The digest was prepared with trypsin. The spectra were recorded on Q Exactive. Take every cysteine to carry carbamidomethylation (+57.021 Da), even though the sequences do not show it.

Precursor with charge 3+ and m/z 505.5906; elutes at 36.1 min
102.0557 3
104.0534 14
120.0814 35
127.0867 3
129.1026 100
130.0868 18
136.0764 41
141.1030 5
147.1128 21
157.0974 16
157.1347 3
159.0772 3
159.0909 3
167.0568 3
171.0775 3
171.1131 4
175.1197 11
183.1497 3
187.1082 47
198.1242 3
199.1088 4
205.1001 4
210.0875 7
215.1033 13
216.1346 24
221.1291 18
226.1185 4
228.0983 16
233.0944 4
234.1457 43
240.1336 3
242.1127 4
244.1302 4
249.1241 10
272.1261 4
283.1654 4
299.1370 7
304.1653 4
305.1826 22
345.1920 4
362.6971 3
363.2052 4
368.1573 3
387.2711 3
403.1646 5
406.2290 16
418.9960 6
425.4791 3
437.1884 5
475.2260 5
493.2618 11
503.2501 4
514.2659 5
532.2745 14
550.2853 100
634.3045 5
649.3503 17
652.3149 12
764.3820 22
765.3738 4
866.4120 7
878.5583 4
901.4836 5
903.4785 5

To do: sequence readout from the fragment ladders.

Precursor: m/z 505.5906; charge: 3+; neutral mass: 1513.750 Da.

With water plus a proton (19.018) as the starting point, the y ladder from the C-terminus reads:
y1 147.1128: +128.0950 = K
y2 234.1457: +87.0329 = S
y3 305.1826: +71.0369 = A
y4 406.2290: +101.0464 = T
y5 493.2618: +87.0328 = S
y6 550.2853: +57.0235 = G
y7 649.3503: +99.0650 = V
y8 764.3820: +115.0317 = D
Interval from the last y ion to the full peptide (MH+): 750.38 = a gap of unknown composition

Stepping through the b ions from the N-terminus, beginning from a proton (1.007):
b2 216.1346: +215.1273 = a gap, perhaps K + S
b3 363.2052: +147.0706 = F
b? 652.3149: +289.1097 = a gap of unknown composition
b? 866.4120: +214.0971 = a gap, perhaps D + V

Joining the ladders at b 652.3149 and y 764.3820: 99.07 = V

Reading, N- to C-terminus: <gap 215.1273>F<gap 289.1097>VDVGSTASK (unresolved stretches are given as masses).

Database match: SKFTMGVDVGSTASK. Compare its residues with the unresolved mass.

Gap 215.1273 -> SK (215.127)
Gap 289.1097 -> TMG (289.110)
Calculated mass 1513.745 Da; observed 1513.750 Da.

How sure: 99%
Fragment matches:
  104.0534 imm M
  120.0814 imm F
  129.1026 y1-H2O
  130.0868 y1-NH3
  147.1128 y1
  157.0974 int(GV)
  159.0772 int(AS)
  187.1082 int(VD-CO)
  198.1242 b2-H2O
  199.1088 b2-NH3
  205.1001 int(TM-CO)
  215.1033 int(VD)
  216.1346 b2
  221.1291 int(FT-CO)
  226.1185 int(VGS-H2O)
  233.0944 int(TM)
  234.1457 y2
  244.1302 int(VGS)
  249.1241 int(FT)
  272.1261 int(GVD)
  305.1826 y3
  345.1920 b3-H2O
  363.2052 b3
  403.1646 int(MGVD)
  406.2290 y4
  437.1884 int(FTMG)
  493.2618 y5
  532.2745 y6-H2O
  550.2853 y6
  634.3045 b6-H2O
  649.3503 y7
  652.3149 b6
  764.3820 y8
  866.4120 b8